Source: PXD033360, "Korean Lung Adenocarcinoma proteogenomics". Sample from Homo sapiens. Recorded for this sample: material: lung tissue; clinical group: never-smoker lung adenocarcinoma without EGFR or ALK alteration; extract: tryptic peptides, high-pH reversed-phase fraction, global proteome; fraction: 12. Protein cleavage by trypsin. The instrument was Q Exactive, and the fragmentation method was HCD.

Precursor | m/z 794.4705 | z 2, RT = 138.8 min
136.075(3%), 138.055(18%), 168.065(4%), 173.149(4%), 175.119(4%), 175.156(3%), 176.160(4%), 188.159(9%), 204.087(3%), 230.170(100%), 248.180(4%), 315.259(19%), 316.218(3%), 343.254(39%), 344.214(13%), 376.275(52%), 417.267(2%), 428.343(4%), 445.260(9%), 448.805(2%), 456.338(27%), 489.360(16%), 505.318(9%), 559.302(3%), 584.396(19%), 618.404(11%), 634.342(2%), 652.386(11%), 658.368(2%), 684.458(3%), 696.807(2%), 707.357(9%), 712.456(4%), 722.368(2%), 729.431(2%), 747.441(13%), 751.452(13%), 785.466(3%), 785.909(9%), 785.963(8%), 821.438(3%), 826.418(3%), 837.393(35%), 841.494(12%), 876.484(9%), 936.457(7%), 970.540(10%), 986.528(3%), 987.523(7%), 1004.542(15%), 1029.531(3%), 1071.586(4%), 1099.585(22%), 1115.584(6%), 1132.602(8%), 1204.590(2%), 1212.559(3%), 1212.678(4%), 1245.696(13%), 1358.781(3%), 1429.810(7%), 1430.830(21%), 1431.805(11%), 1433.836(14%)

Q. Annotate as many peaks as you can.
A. 376.275 y1+ +K[TMT6plex]; 489.360 y2+ +I; 618.404 y3+ +E; 747.441 y4+ +E; 876.484 y5+ +E; 1004.542 y6+ +Q; 1132.602 y7+ +Q; 1245.696 y8+ +L; 343.254 b1+ +[TMT6plex]-L; 456.338 b2+ +L; 584.396 b3+ +Q; 712.456 b4+ +Q; 841.494 b5+ +E; 970.540 b6+ +E; 1099.585 b7+ +E; 1212.678 b8+ +I; 729.431 y4-H2O+; 986.528 y6-H2O+; 987.523 y6-NH3+; 1115.584 y7-NH3+; 315.259 a1+; 428.343 a2+; 684.458 a4+; 1071.586 a7+; 785.466 p-H2O++; 785.963 p-NH3++; 230.170 whole tag

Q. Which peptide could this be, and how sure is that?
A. [TMT6plex]-LLQQEEEIK[TMT6plex], firm, 99%

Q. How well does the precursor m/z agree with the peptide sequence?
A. Calculated m/z: 794.4715; error: -1.3 ppm.

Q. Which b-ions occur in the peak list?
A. b1, b2, b3, b4, b5, b6, b7 and b8.

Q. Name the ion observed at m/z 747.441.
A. m/z 747.441 represents y4+, namely the last 4 residues (EEIK), charge 1+.

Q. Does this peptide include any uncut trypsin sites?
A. There are none.